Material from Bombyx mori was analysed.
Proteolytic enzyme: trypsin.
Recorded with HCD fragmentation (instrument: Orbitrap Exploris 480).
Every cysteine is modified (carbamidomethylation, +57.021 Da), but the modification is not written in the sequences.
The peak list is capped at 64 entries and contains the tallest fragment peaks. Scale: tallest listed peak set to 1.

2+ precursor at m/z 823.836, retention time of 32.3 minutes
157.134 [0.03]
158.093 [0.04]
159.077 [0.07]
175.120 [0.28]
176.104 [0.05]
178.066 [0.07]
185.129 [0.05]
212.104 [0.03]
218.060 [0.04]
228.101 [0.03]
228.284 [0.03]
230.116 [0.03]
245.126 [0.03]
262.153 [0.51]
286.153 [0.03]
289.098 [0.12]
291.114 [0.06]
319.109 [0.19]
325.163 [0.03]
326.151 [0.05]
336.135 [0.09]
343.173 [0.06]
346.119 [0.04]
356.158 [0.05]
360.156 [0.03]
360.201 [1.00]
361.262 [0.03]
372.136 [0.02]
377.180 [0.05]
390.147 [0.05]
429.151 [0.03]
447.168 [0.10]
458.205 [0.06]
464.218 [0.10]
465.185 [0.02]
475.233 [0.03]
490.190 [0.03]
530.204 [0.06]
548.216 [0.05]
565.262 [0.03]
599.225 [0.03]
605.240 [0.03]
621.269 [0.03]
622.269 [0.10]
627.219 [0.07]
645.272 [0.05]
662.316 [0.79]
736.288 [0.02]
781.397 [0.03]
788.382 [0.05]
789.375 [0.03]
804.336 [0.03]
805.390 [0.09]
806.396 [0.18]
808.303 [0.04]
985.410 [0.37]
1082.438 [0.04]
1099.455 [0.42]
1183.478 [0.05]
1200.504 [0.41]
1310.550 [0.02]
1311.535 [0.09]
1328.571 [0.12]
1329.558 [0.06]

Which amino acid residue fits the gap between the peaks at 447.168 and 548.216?
Observed difference: 101.048. Matching residue: threonine (T). Residue mass: 101.048.

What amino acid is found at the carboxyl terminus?
Residue: arginine (R).

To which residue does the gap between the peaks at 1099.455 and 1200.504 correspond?
The observed gap, 101.049, agrees with the residue mass of threonine (T), 101.048.

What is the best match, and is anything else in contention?
* TGCQTNYCPTSDSR: 99%

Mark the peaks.
175.12 y1
262.15 y2
377.18 y3
464.22 y4
565.26 y5
662.32 y6
985.41 y8
1099.46 y9
1200.50 y10
1328.57 y11
159.08 b2
319.11 b3
447.17 b4
548.22 b5
158.09 y1-NH3
245.13 y2-NH3
360.16 y3-NH3
804.34 y7-H2O
1082.44 y9-NH3
1183.48 y10-NH3
1310.55 y11-H2O
1311.54 y11-NH3
736.29 y12-NH3(2+)
530.20 b5-H2O
808.30 b7-NH3
291.11 a3
212.10 internal QT-H2O
218.06 internal GC
230.12 internal QT
289.10 internal CQ
346.12 internal GCQ
372.14 internal CQT-H2O
390.15 internal CQT

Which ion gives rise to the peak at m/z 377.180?
At m/z 377.180 the ion is y3, which denotes the last 3 residues (DSR), charge 1+.